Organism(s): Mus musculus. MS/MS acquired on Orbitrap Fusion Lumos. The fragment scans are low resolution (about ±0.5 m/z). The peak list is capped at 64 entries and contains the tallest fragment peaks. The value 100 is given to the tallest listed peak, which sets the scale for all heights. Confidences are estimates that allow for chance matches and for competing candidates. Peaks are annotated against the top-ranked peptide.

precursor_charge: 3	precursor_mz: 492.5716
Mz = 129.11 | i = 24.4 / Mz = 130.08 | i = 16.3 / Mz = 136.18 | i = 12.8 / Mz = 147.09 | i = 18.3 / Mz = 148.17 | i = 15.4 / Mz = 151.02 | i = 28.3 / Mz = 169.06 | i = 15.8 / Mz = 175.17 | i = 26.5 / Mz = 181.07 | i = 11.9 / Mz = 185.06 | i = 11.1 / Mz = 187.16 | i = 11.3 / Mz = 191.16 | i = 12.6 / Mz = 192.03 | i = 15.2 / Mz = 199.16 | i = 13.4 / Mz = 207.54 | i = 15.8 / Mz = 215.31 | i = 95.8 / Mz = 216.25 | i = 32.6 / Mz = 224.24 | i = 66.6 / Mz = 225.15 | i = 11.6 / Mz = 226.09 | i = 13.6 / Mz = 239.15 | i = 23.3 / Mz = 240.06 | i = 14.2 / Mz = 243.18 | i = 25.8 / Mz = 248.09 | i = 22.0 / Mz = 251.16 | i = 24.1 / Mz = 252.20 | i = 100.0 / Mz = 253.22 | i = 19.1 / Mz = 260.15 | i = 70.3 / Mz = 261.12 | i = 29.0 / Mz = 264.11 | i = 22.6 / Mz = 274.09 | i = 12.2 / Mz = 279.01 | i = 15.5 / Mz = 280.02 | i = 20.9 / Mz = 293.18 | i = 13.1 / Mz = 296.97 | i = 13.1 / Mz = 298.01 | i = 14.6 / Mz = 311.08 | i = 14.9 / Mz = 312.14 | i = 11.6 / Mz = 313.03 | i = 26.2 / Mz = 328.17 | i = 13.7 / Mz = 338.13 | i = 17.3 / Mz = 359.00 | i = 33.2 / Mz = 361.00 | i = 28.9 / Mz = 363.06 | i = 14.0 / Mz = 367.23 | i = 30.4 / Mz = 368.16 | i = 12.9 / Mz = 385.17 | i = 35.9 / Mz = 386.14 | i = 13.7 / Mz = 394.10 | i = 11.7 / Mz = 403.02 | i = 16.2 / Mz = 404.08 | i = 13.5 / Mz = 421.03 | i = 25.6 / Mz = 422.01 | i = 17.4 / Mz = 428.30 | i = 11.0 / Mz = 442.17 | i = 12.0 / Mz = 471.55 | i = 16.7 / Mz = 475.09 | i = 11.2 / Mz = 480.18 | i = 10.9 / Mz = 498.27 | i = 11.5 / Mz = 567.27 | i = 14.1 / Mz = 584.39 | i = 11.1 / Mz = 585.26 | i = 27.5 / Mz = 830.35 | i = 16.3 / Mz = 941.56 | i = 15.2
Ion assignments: 175.17 y1 +R, 274.09 y2 +V, 584.39 y6, 328.17 b5
ID: AAGAGTAGPAS[+79.9663]GPGVVR
Reliability: moderate, 70%
Lower-ranked matches: AAGAGT[+79.9663]AGPASGPGVVR - very weak, 20%; LESGMQNMSIHTK - very weak, 5%
Protein's organism: Mus musculus
Neutral mass: 1474.693 Da